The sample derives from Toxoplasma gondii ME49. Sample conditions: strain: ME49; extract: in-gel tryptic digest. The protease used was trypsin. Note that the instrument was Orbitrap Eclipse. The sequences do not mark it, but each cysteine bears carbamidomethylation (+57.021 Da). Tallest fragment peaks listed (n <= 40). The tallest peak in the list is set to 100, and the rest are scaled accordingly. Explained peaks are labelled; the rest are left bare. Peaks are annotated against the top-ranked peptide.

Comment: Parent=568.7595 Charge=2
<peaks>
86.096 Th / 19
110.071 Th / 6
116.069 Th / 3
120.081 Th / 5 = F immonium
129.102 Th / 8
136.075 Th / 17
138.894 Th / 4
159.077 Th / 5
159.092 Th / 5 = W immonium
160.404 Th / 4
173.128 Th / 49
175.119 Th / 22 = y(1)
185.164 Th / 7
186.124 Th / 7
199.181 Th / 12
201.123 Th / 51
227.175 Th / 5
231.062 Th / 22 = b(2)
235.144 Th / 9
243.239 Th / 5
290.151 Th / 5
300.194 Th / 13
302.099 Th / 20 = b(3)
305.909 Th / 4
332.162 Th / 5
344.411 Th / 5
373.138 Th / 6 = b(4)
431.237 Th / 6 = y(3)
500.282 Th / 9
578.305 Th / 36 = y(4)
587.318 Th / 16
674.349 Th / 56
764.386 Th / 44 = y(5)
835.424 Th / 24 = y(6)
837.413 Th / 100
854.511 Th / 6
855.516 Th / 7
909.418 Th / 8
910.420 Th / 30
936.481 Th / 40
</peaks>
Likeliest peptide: DDAAWFQQR
Assignment confidence: 0.99
Competing matches: nothing close
Elemental formula: C50H69N15O16; Calculated monoisotopic mass: 1135.5047 Da; Share of listed intensity explained: 27%; Bond coverage: 6 of 8; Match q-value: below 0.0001; Source protein: Transmembrane protein (TGME49_269690, S8F4H5); Protein's organism: Toxoplasma gondii; Measured neutral mass: 1135.504 Da
Likely also present: SLVYSSPLDR, 2+, precursor 568.80. Ions: b(2) 201.123, b(3) 300.194, y(4) 500.282, y(5) 587.318, y(6) 674.349, y(7) 837.413, y(8) 936.481